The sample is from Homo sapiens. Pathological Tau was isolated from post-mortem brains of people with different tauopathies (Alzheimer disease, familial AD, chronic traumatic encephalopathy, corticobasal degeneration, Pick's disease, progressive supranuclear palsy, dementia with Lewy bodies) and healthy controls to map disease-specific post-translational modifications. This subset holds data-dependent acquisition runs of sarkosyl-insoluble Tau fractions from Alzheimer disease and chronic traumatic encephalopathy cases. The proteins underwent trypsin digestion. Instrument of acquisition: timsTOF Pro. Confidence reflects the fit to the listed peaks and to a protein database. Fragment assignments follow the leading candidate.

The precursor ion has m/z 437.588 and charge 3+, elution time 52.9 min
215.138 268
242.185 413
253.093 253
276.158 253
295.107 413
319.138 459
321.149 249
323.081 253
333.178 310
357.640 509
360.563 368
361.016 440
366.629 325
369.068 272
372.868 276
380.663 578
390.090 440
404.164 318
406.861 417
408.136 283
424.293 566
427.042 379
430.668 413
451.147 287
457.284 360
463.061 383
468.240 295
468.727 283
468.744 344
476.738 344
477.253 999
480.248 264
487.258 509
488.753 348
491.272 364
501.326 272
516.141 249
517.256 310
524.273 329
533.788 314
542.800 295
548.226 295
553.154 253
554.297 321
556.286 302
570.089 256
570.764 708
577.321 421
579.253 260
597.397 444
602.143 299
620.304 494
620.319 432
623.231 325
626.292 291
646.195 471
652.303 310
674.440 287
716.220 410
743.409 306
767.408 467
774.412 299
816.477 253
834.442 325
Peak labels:
y_2+: 276.16
y_3+: 333.18
y_8-H2O++: 477.25
y_9-H2O++: 533.79
y_9++: 542.80
y_5+: 620.30
y_7+: 834.44
ID: LLLHTIC(+71.04)LGEK (90%)
Calculated mass: 1309.7428 Da
Share of listed intensity explained: 13%
From protein: Nucleoplasmin-2 (NPM2, Q86SE8)
Protein positions: 44-54
Observed mass: 1309.742 Da
Residues whose order the peaks leave open: L3-H4, T5-I6, C7-L8, E10-K11